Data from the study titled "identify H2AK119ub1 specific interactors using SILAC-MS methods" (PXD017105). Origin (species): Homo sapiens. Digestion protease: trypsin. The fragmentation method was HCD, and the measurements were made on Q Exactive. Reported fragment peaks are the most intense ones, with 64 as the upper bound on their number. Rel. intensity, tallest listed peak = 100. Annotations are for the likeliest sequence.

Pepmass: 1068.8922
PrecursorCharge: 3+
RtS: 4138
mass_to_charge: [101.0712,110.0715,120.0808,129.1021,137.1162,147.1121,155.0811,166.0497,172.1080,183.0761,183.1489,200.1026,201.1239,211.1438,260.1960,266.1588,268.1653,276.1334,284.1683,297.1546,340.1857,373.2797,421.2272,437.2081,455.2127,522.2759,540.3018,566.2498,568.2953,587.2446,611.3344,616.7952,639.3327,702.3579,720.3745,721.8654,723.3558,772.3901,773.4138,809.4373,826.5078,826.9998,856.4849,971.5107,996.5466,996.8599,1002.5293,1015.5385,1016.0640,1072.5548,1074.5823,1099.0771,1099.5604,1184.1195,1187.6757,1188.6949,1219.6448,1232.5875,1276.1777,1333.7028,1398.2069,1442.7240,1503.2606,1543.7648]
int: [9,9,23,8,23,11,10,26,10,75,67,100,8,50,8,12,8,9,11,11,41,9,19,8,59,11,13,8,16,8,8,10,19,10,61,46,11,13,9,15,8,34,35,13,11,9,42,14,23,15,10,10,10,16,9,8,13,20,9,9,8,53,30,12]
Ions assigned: imm. Q at 101.0712 | imm. H at 110.0715 | imm. F at 120.0808 | y1-H2O at 137.1162 | a2 at 172.1080 | b2-NH3 at 183.0761 | int. PL-CO at 183.1489 | b2 at 200.1026 | int. PL at 211.1438 | y2-H2O at 266.1588 | int. FQ at 276.1334 | y2 at 284.1683 | b3 at 297.1546 | int. PLE at 340.1857 | y3 at 421.2272 | int. PLED at 455.2127 | y4 at 522.2759 | int. PLEDL at 568.2953 | int. PIC(cam)TD at 587.2446 | y10++ at 616.7952 | int. PLEDLA at 639.3327 | y6-H2O at 702.3579 | y6 at 720.3745 | y12++ at 721.8654 | int. PIC(cam)TDK(+8) at 723.3558 | y13++ at 772.3901 | y7 at 856.4849 | y8 at 971.5107 | y26+++ at 1002.5293 | y9 at 1072.5548 | y18++ at 1099.0771 | y20++ at 1184.1195 | y21++ at 1219.6448 | y10 at 1232.5875 | y22++ at 1276.1777 | y23++ at 1333.7028 | y24++ at 1398.2069 | y12 at 1442.7240 | y13 at 1543.7648
Peptide call: AQPLEDLAGLK(+8)ELFQTPIC(cam)TDK(+8)PTTHEK(+8), firm
PTMs: a heavy SILAC label on K11, carbamidomethylation on C19, a heavy SILAC label on K22 and a heavy SILAC label on K28
Elemental formula: C122[13C]18H226N30[15N]6O46S
Calculated mass: 3203.6599 Da
Explained intensity: 76%
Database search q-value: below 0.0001
Protein: Proliferation marker protein Ki-67 (MKI67, P46013)
Observed mass: 3203.655 Da
Order not fixed by the main ion series: A1-Q2, G9-L10, K11-Q15, P17-I18, P23-T24, E27-K28